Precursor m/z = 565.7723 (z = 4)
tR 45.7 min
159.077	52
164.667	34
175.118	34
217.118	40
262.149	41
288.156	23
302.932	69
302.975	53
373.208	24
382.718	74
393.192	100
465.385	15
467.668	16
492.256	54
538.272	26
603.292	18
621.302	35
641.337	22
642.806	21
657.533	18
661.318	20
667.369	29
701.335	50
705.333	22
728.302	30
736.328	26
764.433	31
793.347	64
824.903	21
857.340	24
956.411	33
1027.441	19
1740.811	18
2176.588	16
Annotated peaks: y(1) 175.118, y(2) 262.149, y(3) 393.192, y(4) 492.256, y(5) 621.302, y(6) 736.328, y(7) 793.347, y(8) 956.411, y(9) 1027.441, y(11)^2+ 642.806, y(18)^3+ 701.335, b(2) 159.077, y(5)-H2O 603.292
Top hit: SASETHHLLKEAYGDEVMSR
Confidence in the match: 99%
Next best: -
Modified residues: none
Formula: C95H150N28O34S
Precursor mass error: +0.5 ppm
Intensity explained: 47%
Bonds covered: 11 of 19
From protein: Protein GVQW3 (GVQW3, Q3ZCU0)
Position in protein: 21-40
Residues whose order the peaks leave open: S1-A2, S3-L9, K10-E11

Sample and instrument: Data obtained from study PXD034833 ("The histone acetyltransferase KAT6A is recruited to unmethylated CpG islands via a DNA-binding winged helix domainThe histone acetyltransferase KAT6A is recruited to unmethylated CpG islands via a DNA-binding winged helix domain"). Sample source (organism): Homo sapiens. Conditions of this sample: strain: HEK293; material: cells; extract: FLAG immunoprecipitation. Proteolysis: trypsin. These are HCD spectra acquired on Q Exactive HF.